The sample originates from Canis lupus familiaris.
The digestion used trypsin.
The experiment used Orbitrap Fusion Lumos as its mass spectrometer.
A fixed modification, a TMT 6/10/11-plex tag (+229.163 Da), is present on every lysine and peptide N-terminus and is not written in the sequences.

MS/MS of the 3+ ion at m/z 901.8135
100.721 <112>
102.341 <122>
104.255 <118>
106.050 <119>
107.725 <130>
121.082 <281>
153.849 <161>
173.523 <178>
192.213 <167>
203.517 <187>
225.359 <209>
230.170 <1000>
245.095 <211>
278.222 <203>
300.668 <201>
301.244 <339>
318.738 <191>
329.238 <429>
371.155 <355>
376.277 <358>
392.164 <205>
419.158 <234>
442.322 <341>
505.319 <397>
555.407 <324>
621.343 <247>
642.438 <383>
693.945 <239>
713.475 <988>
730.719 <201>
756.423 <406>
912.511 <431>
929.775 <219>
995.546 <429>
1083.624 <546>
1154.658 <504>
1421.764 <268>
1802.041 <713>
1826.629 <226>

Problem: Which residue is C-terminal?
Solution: K, that is, lysine.

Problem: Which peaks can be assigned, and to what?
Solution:
376.277,y1 +K
505.319,y2 +E
756.423,y4 +NH
329.238,b1 +V
442.322,b2 +I
555.407,b3 +I
642.438,b4 +S
713.475,b5 +A
1083.624,b9
1154.658,b10 +A
301.244,a1
371.155,internal PSAD
230.170,cleaved tag

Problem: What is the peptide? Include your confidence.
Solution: {"VIISAPSADAPMFVMGMNHEK": "probable, 90%"}

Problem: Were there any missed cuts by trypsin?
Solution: The peptide contains none.